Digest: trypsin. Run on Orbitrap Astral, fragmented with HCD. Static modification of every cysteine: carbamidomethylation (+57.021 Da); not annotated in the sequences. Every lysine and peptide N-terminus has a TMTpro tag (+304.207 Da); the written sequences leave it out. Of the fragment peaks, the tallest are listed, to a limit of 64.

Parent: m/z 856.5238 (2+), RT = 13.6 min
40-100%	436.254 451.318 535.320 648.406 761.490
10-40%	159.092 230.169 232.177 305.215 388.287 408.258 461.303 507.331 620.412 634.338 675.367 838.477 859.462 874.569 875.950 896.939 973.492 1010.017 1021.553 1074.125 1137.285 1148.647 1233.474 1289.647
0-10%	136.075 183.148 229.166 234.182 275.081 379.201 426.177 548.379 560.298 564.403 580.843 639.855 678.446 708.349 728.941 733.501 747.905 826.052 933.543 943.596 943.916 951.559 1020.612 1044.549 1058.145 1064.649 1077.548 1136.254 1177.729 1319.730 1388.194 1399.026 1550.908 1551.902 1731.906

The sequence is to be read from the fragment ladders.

The precursor, m/z 856.5238 with charge state 2+, has neutral mass 1711.033 Da.

The y ions, taken from the C-terminus, build up from water plus a proton (19.018):
y1 451.318: +432.300 = K(+304.21)
y2 564.403: +113.085 = L/I
y3 678.446: +114.043 = N
y4 838.477: +160.031 = C(+57.02)
y5 951.559: +113.082 = L/I
y6 1064.649: +113.090 = L/I
y7 1177.729: +113.080 = L/I
Going from the last y ion to the whole peptide (MH+): 534.31 = tentatively E + T, or M + V, after taking off the terminal +304.21, order unknown

b-ion series, N-terminus onward, starting at 1.007 (a proton):
b1 436.254: +435.247 = M with the terminal +304.21
b2 535.320: +99.066 = V
b3 648.406: +113.086 = L/I
b4 761.490: +113.084 = L/I
b5 874.569: +113.079 = L/I
b7 1148.647: +274.078 = tentatively C(+57.02) + N, order unknown
MH+ - H2O - last b ion: 545.38 = tentatively K(+304.21) + L/I, order unknown

Match: MVILLCNLK, calculated mass 1711.039 Da. The masses do not tell L from I, so that choice is not read from the ladders.

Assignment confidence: 99%
Fragment matches: 451.32 y1 +K, 564.40 y2 +L, 678.45 y3 +N, 838.48 y4 +C, 951.56 y5 +L, 1064.65 y6 +L, 1177.73 y7 +I, 436.25 b1 +M, 535.32 b2 +V, 648.41 b3 +I, 761.49 b4 +L, 874.57 b5 +L, 1148.65 b7 +CN, 408.26 a1, 507.33 a2, 620.41 a3, 275.08 int. CN, 305.22 intact tag